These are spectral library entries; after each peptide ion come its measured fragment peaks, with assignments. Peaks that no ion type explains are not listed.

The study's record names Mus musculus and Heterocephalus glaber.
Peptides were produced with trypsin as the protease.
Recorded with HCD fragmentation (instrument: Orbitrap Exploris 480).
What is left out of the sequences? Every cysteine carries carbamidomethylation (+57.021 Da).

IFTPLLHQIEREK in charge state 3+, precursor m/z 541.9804
110.072 0.12 [immonium H]
120.081 0.58 [immonium F]
129.103 0.06 [y1-18]
147.113 0.03 [y1]
171.113 0.03 [internal TP-28]
183.149 0.10 [internal PL-28]
199.108 0.06 [internal TP]
211.144 0.15 [internal PL]
221.129 0.07 [internal FT-28]
233.165 0.60 [a2]
249.123 0.06 [internal FT]
251.150 0.05 [internal LH]
261.160 0.27 [b2]
294.182 0.05 [internal TPL-18]
312.192 0.14 [internal TPL]
324.229 0.06 [internal PLL]
421.583 0.07 [y10^3]
425.278 0.06 [internal TPLL]
432.258 0.08 [y3]
470.254 0.26 [y7^2]
526.799 0.21 [y8^2]
554.341 0.04 [b5-18]
561.295 0.10 [y4]
583.339 0.13 [y9^2]
622.862 0.08 [y10-18^2]
623.351 0.11 [y10-17^2]
631.866 1.00 [y10^2]
673.385 0.07 [y11-18^2]
674.378 0.26 [y5]
682.389 0.60 [y11^2]
746.918 0.25 [y12-18^2]
755.921 0.13 [y12^2]
784.439 0.05 [y6-18]
785.421 0.07 [y6-17]
802.446 0.40 [y6]
804.477 0.03 [b7-18]
922.477 0.04 [y7-17]
939.503 0.70 [y7]
1052.588 0.26 [y8]
1165.676 0.12 [y9]
1262.717 0.11 [y10]
Reliability: 0.99

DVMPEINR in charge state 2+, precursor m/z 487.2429
158.092 0.01 [y1-17]
175.119 0.08 [y1]
187.108 0.44 [a2]
199.109 0.03 [internal PE-28]
215.103 0.30 [b2]
227.104 0.05 [internal PE]
272.136 0.02 [y2-17]
289.164 0.02 [y2]
314.675 0.31 [y5^2]
340.185 0.02 [internal PEI]
346.143 0.01 [b3]
380.195 0.03 [y6^2]
385.223 0.02 [y3-17]
402.247 0.12 [y3]
454.232 0.02 [internal PEIN]
531.288 0.14 [y4]
611.319 0.04 [y5-17]
628.342 1.00 [y5]
742.359 0.01 [y6-17]
759.380 0.23 [y6]
Reliability: 0.99

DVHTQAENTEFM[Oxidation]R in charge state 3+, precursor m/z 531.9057
110.071 0.26 [immonium H]
120.081 0.11 [immonium F]
175.119 0.74 [y1]
187.108 0.24 [a2]
322.153 0.30 [y2]
334.154 0.16 [b3-18]
352.165 0.49 [b3]
382.669 0.11 [b7-17^2]
435.203 0.15 [b4-18]
438.211 0.16 [internal HTQA]
453.213 0.34 [b4]
469.223 1.00 [y3]
563.257 0.27 [b5-18]
581.267 0.63 [b5]
598.265 0.51 [y4]
635.314 0.48 [y5-64]
652.312 0.79 [b6]
699.315 0.29 [y5]
781.349 0.49 [b7]
796.335 0.16 [y6-17]
813.350 0.25 [y6]
895.391 0.17 [b8]
Reliability: 0.99

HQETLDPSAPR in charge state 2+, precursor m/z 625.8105
110.071 0.31 [immonium H]
248.114 0.03 [b2-18]
249.099 0.09 [b2-17]
255.147 0.07 [y2-17]
266.124 0.18 [b2]
272.174 0.04 [y2]
359.156 0.03 [internal QET]
496.210 0.04 [b4]
527.294 1.00 [y5]
548.278 0.03 [y10-18^2]
591.296 0.03 [b5-18]
617.304 0.03 [parent-17^2]
642.316 0.05 [y6]
724.323 0.19 [b6]
755.403 0.04 [y7]
856.456 0.10 [y8]
967.484 0.03 [y9-18]
985.494 0.28 [y9]
1113.557 0.16 [y10]
Reliability: 0.99